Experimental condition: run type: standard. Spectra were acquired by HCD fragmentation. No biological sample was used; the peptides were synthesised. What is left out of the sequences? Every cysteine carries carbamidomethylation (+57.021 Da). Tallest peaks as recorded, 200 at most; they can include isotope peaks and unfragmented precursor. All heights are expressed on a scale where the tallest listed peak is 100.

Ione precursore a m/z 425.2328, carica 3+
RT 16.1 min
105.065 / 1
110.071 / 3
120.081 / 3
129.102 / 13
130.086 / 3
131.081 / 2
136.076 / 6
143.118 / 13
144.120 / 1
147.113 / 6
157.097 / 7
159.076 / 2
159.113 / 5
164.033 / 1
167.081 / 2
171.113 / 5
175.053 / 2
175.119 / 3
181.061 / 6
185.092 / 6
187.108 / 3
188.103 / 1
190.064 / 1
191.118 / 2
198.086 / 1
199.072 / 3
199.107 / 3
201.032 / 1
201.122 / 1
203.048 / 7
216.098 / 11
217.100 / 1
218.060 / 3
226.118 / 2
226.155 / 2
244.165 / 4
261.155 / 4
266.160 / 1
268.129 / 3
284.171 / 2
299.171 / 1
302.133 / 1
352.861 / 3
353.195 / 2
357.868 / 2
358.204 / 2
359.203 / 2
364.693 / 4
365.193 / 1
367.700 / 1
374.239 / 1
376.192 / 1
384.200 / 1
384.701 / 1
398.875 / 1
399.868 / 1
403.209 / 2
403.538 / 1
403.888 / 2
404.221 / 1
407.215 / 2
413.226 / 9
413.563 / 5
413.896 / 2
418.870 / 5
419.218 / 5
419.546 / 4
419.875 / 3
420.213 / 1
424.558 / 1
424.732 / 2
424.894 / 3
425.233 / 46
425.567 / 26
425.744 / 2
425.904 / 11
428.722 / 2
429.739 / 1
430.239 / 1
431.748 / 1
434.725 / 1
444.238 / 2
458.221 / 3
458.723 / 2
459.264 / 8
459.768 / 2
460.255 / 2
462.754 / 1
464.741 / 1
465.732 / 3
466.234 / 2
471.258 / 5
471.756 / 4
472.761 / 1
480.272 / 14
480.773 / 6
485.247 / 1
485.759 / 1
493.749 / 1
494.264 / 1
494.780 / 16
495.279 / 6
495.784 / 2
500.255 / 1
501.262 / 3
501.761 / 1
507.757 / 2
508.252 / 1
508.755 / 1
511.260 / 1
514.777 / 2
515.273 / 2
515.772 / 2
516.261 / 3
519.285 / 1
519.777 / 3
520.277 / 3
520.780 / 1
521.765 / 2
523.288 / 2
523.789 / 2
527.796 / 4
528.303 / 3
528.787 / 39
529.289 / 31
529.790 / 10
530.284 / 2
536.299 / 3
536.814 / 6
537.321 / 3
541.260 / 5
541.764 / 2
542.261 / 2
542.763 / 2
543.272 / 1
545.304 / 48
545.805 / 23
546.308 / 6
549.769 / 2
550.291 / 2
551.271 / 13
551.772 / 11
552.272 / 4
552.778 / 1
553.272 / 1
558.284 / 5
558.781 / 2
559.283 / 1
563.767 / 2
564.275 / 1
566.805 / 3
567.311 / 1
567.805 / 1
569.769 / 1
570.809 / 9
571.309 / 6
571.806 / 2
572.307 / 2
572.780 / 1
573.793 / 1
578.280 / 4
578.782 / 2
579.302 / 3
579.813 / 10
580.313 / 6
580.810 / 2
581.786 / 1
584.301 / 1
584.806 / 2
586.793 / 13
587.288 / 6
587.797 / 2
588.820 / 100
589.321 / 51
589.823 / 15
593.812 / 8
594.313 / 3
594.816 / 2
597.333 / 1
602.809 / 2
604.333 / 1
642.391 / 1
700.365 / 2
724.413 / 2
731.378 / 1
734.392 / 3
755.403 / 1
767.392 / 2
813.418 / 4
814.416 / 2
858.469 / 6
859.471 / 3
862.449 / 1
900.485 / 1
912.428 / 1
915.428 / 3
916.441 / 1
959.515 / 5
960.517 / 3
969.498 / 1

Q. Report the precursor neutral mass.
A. Take the m/z, subtract 1.00728, multiply what remains by 3, and you get 1272.677 Da.

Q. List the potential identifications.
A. PSTASLTRTPSR (prob. 0.99)

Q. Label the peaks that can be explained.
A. y1 175.119, y3 359.203, y4 460.255, y8++ 459.264, y9++ 494.780, y10++ 545.304, y11++ 588.820, b2 185.092, b11++ 550.291, y8-NH3 900.485, y10-H2O++ 536.299, y11-H2O++ 579.813, b2-H2O 167.081, b3-H2O 268.129, a2 157.097, parent+++ 425.233, parent+++ 13C 425.567, parent+++ 13C2 425.904, y8++ 13C 459.768, y9++ 13C 495.279, y9++ 13C2 495.784, y10++ 13C 545.805, y10++ 13C2 546.308, y11-H2O++ 13C 580.313, y11-H2O++ 13C2 580.810, y11++ 13C 589.321, y11++ 13C2 589.823

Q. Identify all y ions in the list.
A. y1, y3, y4, y8, y9, y10 and y11.

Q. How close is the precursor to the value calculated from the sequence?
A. Theoretical m/z 425.2335; mass error -1.6 ppm.